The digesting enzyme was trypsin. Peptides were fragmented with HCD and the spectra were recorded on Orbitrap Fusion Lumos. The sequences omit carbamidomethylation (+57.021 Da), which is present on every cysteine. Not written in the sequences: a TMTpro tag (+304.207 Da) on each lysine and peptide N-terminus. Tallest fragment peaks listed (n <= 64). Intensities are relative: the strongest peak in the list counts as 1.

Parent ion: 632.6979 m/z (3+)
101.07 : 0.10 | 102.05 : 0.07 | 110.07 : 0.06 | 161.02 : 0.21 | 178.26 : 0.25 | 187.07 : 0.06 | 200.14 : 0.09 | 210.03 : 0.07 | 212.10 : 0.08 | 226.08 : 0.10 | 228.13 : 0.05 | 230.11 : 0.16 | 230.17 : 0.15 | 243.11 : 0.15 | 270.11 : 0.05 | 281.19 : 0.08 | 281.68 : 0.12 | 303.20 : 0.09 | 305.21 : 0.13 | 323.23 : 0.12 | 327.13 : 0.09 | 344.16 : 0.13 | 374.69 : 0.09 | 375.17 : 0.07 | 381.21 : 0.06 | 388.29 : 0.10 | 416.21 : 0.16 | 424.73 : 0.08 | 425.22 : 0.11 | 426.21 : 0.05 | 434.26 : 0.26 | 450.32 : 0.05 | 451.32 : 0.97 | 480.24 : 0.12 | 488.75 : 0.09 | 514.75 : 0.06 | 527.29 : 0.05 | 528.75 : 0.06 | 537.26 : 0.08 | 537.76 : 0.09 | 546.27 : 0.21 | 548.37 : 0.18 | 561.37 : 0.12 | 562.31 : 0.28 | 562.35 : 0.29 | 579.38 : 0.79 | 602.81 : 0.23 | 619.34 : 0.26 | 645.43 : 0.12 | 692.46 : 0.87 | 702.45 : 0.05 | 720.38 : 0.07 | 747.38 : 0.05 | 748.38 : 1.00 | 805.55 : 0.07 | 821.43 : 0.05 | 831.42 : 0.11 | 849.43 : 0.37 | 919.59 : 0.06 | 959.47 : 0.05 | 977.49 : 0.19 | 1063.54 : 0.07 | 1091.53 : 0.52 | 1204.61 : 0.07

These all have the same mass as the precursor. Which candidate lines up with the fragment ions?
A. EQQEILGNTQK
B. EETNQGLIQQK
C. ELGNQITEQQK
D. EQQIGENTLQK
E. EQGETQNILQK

Which one? E, EQGETQNILQK. How many b and y ions match? 4 for A, 3 for B, 3 for C, 6 for D and 13 for E.

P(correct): 0.99
Assignments: 101.07 imm. Q | 102.05 imm. E | 187.07 internal-GE | 200.14 internal-NI-CO | 212.10 internal-TQ-H2O | 228.13 internal-NI | 230.11 internal-TQ | 243.11 internal-QN | 281.68 y2-NH3^2 | 305.21 tag ion | 344.16 internal-TQN | 434.26 b1 | 451.32 y1 | 561.37 y2-H2O | 562.31 b2 | 562.35 y2-NH3 | 579.38 y2 | 619.34 b3 | 692.46 y3 | 720.38 a4 | 748.38 b4 | 805.55 y4 | 821.43 a5 | 831.42 b5-H2O | 849.43 b5 | 919.59 y5 | 959.47 b6-H2O | 977.49 b6 | 1063.54 a7 | 1091.53 b7 | 1204.61 b8